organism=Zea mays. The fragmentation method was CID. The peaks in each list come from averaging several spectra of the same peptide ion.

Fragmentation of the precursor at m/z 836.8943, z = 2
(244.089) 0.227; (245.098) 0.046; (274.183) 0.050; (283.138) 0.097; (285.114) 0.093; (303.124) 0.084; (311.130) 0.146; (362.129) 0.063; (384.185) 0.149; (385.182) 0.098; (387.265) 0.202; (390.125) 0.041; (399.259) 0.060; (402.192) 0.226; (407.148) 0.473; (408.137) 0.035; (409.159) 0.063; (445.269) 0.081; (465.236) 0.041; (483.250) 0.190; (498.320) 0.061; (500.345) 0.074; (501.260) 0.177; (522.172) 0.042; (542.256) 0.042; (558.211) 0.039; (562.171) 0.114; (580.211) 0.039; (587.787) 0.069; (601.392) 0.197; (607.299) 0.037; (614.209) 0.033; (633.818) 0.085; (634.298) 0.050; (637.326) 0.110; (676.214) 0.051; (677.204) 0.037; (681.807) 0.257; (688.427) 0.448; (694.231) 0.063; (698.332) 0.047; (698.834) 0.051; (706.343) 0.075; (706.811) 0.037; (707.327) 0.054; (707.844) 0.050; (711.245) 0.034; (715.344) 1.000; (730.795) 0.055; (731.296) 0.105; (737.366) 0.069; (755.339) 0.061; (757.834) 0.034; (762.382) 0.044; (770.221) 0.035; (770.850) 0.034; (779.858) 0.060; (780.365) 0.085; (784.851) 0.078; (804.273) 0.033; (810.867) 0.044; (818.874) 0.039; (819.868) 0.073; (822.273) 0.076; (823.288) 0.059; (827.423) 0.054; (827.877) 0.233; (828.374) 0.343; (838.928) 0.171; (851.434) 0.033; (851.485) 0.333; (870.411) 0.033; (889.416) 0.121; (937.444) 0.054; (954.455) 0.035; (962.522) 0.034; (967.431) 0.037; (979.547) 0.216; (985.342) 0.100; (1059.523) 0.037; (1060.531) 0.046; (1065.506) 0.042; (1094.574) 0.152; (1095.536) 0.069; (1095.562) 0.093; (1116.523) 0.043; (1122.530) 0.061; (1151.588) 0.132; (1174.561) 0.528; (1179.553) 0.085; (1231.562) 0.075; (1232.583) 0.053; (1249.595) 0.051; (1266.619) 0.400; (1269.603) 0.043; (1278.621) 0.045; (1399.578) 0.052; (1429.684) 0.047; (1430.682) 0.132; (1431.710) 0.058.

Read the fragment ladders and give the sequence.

Given a precursor m/z of 836.8943 and a charge of 2+, the neutral mass equals 1671.774 Da.

With water plus a proton (19.018) as the starting point, the y ladder from the C-terminus reads:
y2 274.183: +255.165 = tentatively R + V, order unknown
y3 387.265: +113.082 = L/I
y4 500.345: +113.080 = L/I
y5 601.392: +101.047 = T
y6 688.427: +87.035 = S
y7 851.485: +163.058 = Y
y8 979.547: +128.062 = Q
y9 1094.574: +115.027 = D
y10 1151.588: +57.014 = G
y11 1266.619: +115.031 = possibly D
y12 1429.684: +163.065 = Y
Remaining mass between the last y ion and MH+: 243.10 = tentatively D + Q, or E + N, or G + W, order unknown

b ladder, read from the N-terminal end, beginning with a proton (1.007):
b2 244.089: +243.082 = tentatively D + Q, or E + N, or G + W, order unknown
b3 407.148: +163.059 = Y
b4 522.172: +115.024 = possibly D
b6 694.231: +172.059 = tentatively D + G, order unknown
b7 822.273: +128.042 = Q
b8 985.342: +163.069 = Y
b(n) 1399.578: +414.236 = an open gap
Difference between MH+ less water and the last b ion: 255.19 = an open gap

So far the sequence reads [gap 243.082]Y[gap 115.024]GDQYSTLL[gap 255.165], with masses in place of the unread parts. Read L as L or I.

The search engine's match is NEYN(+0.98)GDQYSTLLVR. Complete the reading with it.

NE accounts for the 243.082 gap (calc. 243.086).
N(+0.98) accounts for the 115.024 gap (calc. 115.027).
VR accounts for the 255.165 gap (calc. 255.170).
Peptide mass: 1671.774 Da (calculated).

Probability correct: 0.99
Labelled peaks: y12^2 (715.344) | b3 (407.148) | y6 (688.427) | y11 (1266.619) | p-NH3^2 (828.374) | y7 (851.485) | p-H2O^2 (827.877) | b2 (244.089) | y8 (979.547) | y3 (387.265) | y5 (601.392) | y9 (1094.574) | y10 (1151.588) | b5-NH3 (562.171) | b8 (985.342) | y9 iso1 (1095.562) | y11^2 (633.818) | y13^2 iso1 (780.365) | b7 (822.273) | y12-H2O^2 (706.343) | y4 (500.345) | b6 (694.231) | y13^2 (779.858) | b7 iso1 (823.288) | b12 (1399.578) | y11-NH3 (1249.595) | b6-H2O (676.214) | y2 (274.183) | y12 (1429.684) | b4 (522.172) | b3-NH3 (390.125) | y12-NH3^2 (706.811) | b6-NH3 (677.204) | internal EYN(+0.98) (408.137) | y8-NH3 (962.522) | y13-H2O^2 (770.850) | b7-H2O (804.273)